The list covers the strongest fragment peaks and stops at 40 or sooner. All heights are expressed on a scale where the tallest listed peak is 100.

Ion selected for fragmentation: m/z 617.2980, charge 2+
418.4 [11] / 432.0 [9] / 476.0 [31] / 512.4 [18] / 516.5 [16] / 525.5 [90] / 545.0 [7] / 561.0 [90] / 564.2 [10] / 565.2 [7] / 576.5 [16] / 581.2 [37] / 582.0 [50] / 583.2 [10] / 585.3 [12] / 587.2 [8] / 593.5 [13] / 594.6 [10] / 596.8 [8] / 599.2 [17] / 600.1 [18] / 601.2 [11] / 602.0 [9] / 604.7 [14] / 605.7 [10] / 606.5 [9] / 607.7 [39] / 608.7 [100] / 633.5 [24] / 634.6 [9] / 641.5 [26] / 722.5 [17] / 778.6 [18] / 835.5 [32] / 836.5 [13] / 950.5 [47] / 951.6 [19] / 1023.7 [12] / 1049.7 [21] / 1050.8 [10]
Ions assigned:
- 418.4: y7++
- 476.0: y8++
- 512.4: y4
- 525.5: y9++
- 582.0: y10++
- 593.5: b6
- 608.7: precursor-H2O++
- 641.5: y5
- 722.5: b7
- 778.6: y6
- 835.5: y7
- 836.5: y7 isotope
- 950.5: y8
- 951.6: y8 isotope
- 1049.7: y9
- 1050.8: y9 isotope
Peptide call: ALVDGHESSYR
Probability correct: 99%
Runners-up: none close
Formula: C52H80N16O19; Calculated monoisotopic mass: 1232.5786 Da; Error: +2.3 ppm; Bonds covered: 7 of 10; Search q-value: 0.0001; Order not shown by the fragments: S8-R11

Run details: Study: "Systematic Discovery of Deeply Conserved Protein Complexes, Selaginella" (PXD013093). The sample was obtained from Selaginella moellendorffii. Recorded for this sample: run type: fraction series; material: green tissue; extract: native protein extract, size exclusion chromatography; fraction: SEC fraction 26. Digest: trypsin. What were the spectra measured on? Orbitrap Fusion Lumos. Low-resolution MS/MS; allow 0.5 m/z on fragment masses.